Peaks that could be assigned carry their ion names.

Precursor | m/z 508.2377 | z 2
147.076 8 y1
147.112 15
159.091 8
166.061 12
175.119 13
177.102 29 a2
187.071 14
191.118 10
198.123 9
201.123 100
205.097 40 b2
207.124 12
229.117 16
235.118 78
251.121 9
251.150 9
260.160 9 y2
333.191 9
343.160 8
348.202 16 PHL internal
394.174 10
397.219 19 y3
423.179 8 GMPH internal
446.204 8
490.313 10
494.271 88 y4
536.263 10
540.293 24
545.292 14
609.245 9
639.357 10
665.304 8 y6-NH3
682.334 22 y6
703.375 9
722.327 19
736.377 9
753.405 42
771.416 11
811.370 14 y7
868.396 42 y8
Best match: FGEGMPHLQ [99%]
Theoretical neutral mass: 1014.4593 Da | Precursor error: +1.5 ppm | Backbone bonds with an ion: 7 of 8 | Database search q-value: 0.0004 | Species: Rattus norvegicus | Observed mass: 1014.461 Da | Order taken from the database: G4-M5

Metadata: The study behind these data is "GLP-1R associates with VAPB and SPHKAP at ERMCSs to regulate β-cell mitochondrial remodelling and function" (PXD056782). The sample comes from Rattus norvegicus. Protein cleavage by trypsin. The peptide ions were fragmented by HCD; the mass spectrometer was Q Exactive.